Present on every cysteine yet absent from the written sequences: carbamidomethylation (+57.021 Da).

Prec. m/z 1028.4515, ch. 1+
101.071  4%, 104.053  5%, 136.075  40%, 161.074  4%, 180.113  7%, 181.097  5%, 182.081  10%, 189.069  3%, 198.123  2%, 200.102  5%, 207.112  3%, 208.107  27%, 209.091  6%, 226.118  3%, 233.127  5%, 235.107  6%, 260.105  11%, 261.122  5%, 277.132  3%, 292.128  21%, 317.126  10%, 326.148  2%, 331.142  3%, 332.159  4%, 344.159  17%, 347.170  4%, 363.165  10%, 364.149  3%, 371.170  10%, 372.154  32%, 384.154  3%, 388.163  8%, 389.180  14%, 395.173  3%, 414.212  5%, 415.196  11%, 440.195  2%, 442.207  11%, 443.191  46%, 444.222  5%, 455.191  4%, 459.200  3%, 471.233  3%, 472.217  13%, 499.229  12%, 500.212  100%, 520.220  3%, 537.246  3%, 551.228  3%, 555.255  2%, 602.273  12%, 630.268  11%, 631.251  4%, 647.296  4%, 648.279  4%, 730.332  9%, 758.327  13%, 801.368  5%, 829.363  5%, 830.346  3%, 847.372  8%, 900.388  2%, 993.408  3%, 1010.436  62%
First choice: QPYAGMQAY
Probability correct: 99%
Alternatives: nothing close
Mods: none
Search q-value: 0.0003
Source protein: FK506-binding protein 15 (FKBP15, Q5T1M5)
Matched peaks: 500.212 b5-NH3, 1010.436 parent-H2O, 443.191 b4-NH3, 136.075 immonium Y, 292.128 internal YAG, 389.180 b3, 758.327 b7-H2O, 499.229 b5-H2O, 630.268 b6-H2O, 260.105 internal MQ, 442.207 b4-H2O, 363.165 y3-H2O, 182.081 y1, 317.126 internal GMQ, 388.163 internal AGMQ, 847.372 b8, 235.107 y2-H2O, 104.053 immonium M, 829.363 b8-H2O, 200.102 internal QA, 261.122 internal PY, 233.127 internal PY-CO, 631.251 b6-NH3, 101.071 a1, 332.159 internal PYA, 648.279 b6, 161.074 internal GM-CO, 189.069 internal GM, 520.220 internal PYAGM, 331.142 internal MQA, 226.118 b2, 830.346 b8-NH3, 198.123 a2, 900.388 y8

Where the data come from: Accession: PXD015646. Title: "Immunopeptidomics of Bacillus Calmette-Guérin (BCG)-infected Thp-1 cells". Recorded for this sample: organism: Homo sapiens infected with Mycobacterium bovis BCG; strain: THP-1; material: macrophage-like cells (PMA-differentiated); treatment: infection with BCG-GFP; extract: HLA class I-bound peptides (W6/32 immunoprecipitation); fraction: pooled odd HPLC fractions. No protease step here; the peptides were measured undigested. Spectrometer: Orbitrap Fusion Lumos.